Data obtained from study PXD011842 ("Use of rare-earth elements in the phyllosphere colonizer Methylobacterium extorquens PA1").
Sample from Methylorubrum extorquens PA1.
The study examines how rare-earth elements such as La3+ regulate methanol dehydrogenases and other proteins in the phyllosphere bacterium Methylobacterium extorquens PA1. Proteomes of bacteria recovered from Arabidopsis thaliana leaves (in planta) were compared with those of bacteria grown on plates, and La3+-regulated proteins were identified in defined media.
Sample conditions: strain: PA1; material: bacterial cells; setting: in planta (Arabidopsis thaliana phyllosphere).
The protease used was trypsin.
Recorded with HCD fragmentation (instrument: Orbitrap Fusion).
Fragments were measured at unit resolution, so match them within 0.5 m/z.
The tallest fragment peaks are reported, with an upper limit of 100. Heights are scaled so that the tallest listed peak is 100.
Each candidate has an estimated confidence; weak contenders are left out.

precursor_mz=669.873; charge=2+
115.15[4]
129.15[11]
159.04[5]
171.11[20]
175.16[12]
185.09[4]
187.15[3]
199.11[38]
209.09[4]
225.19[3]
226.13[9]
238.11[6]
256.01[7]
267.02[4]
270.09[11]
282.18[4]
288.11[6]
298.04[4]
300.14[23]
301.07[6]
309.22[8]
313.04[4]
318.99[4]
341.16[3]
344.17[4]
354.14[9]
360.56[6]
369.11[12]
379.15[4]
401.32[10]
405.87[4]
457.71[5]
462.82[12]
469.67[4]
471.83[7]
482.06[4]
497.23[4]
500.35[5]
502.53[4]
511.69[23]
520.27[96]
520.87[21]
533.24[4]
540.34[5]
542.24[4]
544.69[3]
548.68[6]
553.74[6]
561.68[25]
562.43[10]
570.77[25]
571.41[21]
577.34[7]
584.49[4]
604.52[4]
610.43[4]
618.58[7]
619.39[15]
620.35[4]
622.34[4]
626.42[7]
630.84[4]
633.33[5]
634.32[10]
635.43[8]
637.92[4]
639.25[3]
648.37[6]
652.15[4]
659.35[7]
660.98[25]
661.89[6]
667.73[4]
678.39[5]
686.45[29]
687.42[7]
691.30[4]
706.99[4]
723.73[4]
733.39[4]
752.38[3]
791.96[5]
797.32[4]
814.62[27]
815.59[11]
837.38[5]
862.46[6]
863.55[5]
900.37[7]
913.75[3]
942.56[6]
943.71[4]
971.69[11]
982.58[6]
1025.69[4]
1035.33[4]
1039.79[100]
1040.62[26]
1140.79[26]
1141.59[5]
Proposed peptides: {"TPTPQQGEVLLR": 0.99}
Mods: none
Formula: C58H99N17O19
Share of listed intensity explained: 53%
Bonds covered: 9 of 11
Precursor neutral mass: 1337.731 Da
Order not shown by the fragments: G7-E8
Marked peaks:
y1	175.16
y3	401.32
y4	500.35
y6	686.45
y7	814.62
y8	942.56
y9	1039.79
y9(2+)	520.27
y10	1140.79
y10(2+)	570.77
y11(2+)	619.39
b2	199.11
b3	300.14
y8-H2O(2+)	462.82
b3-H2O	282.18
b4-H2O	379.15
a2	171.11
a5	497.23
prec-H2O(2+)	660.98
y6 13C	687.42
y7 13C	815.59
y8 13C	943.71
y9 13C	1040.62
y10 13C	1141.59